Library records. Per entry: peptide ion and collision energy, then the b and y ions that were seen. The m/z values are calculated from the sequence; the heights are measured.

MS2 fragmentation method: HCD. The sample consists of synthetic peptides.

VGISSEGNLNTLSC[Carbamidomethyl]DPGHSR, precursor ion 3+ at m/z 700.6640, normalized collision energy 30
```text
157.097		983 b(2)
175.119		444 y(1)
200.109		126 y(3)^2
262.151		1034 y(2)
270.181		1028 b(3)
277.146		1555 y(5)^2
334.659		125 y(6)^2
357.213		696 b(4)
399.210		528 y(3)
414.674		156 y(7)^2
444.245		141 b(5)
456.231		533 y(4)
458.191		551 y(8)^2
514.733		259 y(9)^2
553.284		10000 y(5)
565.256		284 y(10)^2
573.288		172 b(6)
622.278		552 y(11)^2
630.309		132 b(7)
668.311		883 y(6)
678.820		534 y(12)^2
735.841		266 y(13)^2
744.352		189 b(8)
764.352		1340 y(14)^2
828.342		1292 y(7)
828.873		679 y(15)^2
857.436		305 b(9)
872.389		1212 y(16)^2
915.374		4041 y(8)
915.905		3135 y(17)^2
971.479		177 b(10)
972.447		345 y(18)^2
1000.958		819 y(19)^2
1028.458		1146 y(9)
1072.527		265 b(11)
1129.505		983 y(10)
1243.548		1140 y(11)
1356.632		236 y(12)
1470.675		75 y(13)
1527.697		101 y(14)
```

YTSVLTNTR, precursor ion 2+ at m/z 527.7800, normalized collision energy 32
```text
175.119		301 y(1)
265.118		2396 b(2)
276.167		212 y(2)
302.674		262 y(5)^2
352.150		267 b(3)
352.208		55 y(6)^2
390.210		735 y(3)
446.248		62 y(8)^2
451.219		102 b(4)
491.257		3713 y(4)
604.341		6274 y(5)
703.410		2095 y(6)
790.442		10000 y(7)
891.489		1951 y(8)
```

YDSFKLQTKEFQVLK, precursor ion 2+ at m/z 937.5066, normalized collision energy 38
```text
147.113		3479 y(1)
260.197		3394 y(2)
279.098		10000 b(2)
359.265		1186 y(3)
366.130		6055 b(3)
487.324		922 y(4)
513.198		314 b(4)
641.293		843 b(5)
754.377		2223 b(6)
763.435		1035 y(6)
882.436		714 b(7)
891.530		762 y(7)
983.483		566 b(8)
992.578		1038 y(8)
1120.636		773 y(9)
1233.720		1342 y(10)
1240.621		439 b(10)
1387.689		455 b(11)
```

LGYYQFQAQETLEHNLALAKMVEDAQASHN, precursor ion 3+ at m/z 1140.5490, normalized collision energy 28
```text
171.113		1377 b(2)
270.120		6152 y(2)
334.176		10000 b(3)
357.152		3945 y(3)
428.189		2620 y(4)
497.239		2296 b(4)
556.247		1160 y(5)
615.283		1069 y(11)^2
625.298		3333 b(5)
627.284		5425 y(6)
707.343		939 y(13)^2
742.311		1613 y(7)
772.366		2230 b(6)
856.425		1282 y(16)^2
871.354		2773 y(8)
900.425		1952 b(7)
924.955		2981 y(17)^2
970.422		3494 y(9)
971.462		2024 b(8)
989.476		1005 y(18)^2
1096.045		1148 b(19)^2
1096.542		3459 y(20)^2
1101.463		3318 y(10)
1225.092		1597 y(22)^2
1225.612		3728 b(21)^2
1229.558		2076 y(11)
1260.611		6333 y(23)^2
1300.595		2532 y(12)
1324.640		3052 y(24)^2
1398.174		5215 y(25)^2
1413.679		2092 y(13)
1484.716		1639 y(14)
1711.843		1038 y(16)
```